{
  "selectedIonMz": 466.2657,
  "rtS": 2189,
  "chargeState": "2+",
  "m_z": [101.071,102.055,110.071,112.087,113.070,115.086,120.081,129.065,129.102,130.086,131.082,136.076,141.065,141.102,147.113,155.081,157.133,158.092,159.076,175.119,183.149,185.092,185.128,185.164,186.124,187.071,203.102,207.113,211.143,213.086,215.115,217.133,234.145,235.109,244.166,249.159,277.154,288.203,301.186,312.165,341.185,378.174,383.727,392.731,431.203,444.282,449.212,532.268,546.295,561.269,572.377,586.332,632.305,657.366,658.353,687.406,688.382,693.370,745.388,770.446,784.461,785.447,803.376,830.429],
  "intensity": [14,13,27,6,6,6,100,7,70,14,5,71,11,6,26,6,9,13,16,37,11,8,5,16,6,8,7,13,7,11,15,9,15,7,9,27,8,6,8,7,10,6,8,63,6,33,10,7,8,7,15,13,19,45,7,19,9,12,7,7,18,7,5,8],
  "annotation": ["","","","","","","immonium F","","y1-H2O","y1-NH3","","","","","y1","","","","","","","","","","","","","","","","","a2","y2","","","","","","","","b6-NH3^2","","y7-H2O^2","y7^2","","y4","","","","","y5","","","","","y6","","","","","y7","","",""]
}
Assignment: FPDKPISK
Chance of being right: 99%
Formula: C44H70N10O12; Precursor error: -0.7 ppm; Share of listed intensity explained: 40%; Bond coverage: 6 of 7; Protein match: Large ribosomal subunit protein uL16 (rplP, Q1LI44); Residues: 69-76; Observed mass: 930.517 Da; Cleavage: one end was not made by the enzyme; Order not fixed by the main ion series: P5-I6

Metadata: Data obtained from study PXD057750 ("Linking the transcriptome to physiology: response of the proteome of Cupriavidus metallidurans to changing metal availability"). Species: Cupriavidus metallidurans CH34. The sample: medium: Tris-buffered mineral salt medium with sodium gluconate. Proteolysis was carried out with trypsin. MS instrument: Orbitrap Exploris 480 | fragmentation: HCD.